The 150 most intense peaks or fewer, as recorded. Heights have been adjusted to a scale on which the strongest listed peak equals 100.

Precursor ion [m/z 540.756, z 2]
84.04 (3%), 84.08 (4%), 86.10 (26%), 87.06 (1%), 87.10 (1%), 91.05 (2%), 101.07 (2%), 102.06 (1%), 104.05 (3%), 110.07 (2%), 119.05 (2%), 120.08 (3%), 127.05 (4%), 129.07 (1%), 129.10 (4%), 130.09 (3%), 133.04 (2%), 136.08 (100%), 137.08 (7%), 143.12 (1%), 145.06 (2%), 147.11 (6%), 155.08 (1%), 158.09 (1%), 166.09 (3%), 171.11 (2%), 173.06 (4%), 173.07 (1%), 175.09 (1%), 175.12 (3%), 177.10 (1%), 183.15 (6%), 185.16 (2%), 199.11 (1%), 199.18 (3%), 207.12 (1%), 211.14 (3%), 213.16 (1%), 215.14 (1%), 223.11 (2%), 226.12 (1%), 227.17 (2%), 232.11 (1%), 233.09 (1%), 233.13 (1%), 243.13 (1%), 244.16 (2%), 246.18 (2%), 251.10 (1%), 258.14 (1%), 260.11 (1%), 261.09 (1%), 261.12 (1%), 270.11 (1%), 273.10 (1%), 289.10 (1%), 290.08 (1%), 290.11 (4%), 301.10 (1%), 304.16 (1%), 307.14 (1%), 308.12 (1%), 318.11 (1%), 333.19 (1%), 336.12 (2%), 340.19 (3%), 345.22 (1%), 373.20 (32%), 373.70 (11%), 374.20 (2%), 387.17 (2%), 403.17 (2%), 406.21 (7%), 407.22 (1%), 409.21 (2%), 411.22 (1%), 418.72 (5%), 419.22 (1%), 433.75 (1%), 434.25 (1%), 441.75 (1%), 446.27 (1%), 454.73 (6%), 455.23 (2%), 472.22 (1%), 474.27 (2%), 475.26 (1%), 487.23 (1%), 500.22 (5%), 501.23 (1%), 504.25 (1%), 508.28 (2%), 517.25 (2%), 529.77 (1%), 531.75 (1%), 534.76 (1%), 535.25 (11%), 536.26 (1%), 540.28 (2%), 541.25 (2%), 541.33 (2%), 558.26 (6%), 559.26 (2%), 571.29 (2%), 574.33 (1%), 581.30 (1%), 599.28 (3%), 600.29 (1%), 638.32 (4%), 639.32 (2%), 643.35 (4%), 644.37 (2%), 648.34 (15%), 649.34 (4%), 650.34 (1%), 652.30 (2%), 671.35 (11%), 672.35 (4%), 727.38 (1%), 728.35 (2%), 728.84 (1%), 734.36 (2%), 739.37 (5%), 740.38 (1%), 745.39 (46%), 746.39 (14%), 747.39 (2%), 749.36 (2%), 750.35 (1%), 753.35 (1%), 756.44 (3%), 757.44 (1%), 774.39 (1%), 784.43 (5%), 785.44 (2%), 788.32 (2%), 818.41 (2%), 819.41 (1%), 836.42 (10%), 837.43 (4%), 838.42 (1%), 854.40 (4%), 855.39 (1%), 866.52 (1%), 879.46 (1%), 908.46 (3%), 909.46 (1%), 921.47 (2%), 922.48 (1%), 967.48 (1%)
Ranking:
1. GDYPLEC[Carbamidomethyl]VK - 0.99
Mods: carbamidomethylation on C7
Chemical formula: C47H73N11O16S
Cleavages seen: 7 of 8
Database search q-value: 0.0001
Order not fixed by the main ion series: G1-D2
Assignments: Imm-E-H2O at 84.04, Imm-K-NH3 at 84.08, Imm-L/I at 86.10, Imm-L/I isotope at 87.10, Imm-E at 102.06, y1-H2O at 129.10, y1-NH3 at 130.09, Imm-C(cam) at 133.04, Imm-Y at 136.08, Imm-Y isotope at 137.08, a2 at 145.06, y1 at 147.11, b2 at 173.06, internal-PL-CO at 183.15, internal-PL at 211.14, internal-LE-CO at 215.14, internal-C[Carbamidomethyl]V-CO at 232.11, internal-YP-CO at 233.13, internal-LE at 243.13, y2 at 246.18, internal-C[Carbamidomethyl]V at 260.11, internal-YP at 261.12, internal-EC[Carbamidomethyl] at 290.08, a3 at 308.12, b3-H2O at 318.11, b3 at 336.12, internal-PLE at 340.19, y6++ at 373.20, y6++ isotope at 373.70, y6++ 2nd isotope at 374.20, internal-LEC[Carbamidomethyl] at 403.17, y3 at 406.21, y3 isotope at 407.22, y7++ at 454.73, y7++ isotope at 455.23, internal-PLEC[Carbamidomethyl] at 500.22, y4-H2O at 517.25, parent-H2O++ at 531.75, y4 at 535.25, y4 isotope at 536.26, internal-PLEC[Carbamidomethyl]V at 599.28, internal-PLEC[Carbamidomethyl]V isotope at 600.29, y5 at 648.34, y5 isotope at 649.34, y5 2nd isotope at 650.34, y6-H2O at 727.38, y6 at 745.39, y6 isotope at 746.39, y6 2nd isotope at 747.39, y7 at 908.46, y7 isotope at 909.46
Likely also present: KGDDWEGVC[Carbamidomethyl]QTGIR [z=3] - y1 at 175.12, y3 at 345.22, y4 at 446.27, y5 at 574.33, y6 at 734.36, b7 at 788.32

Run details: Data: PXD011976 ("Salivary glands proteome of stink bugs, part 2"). In terms of species, the sample is from Nezara viridula. The sample: material: salivary glands; sex and stage: mature female; extract: soluble protein extract, trypsin digest. Protease for the digest: trypsin. Run on Q Exactive Plus.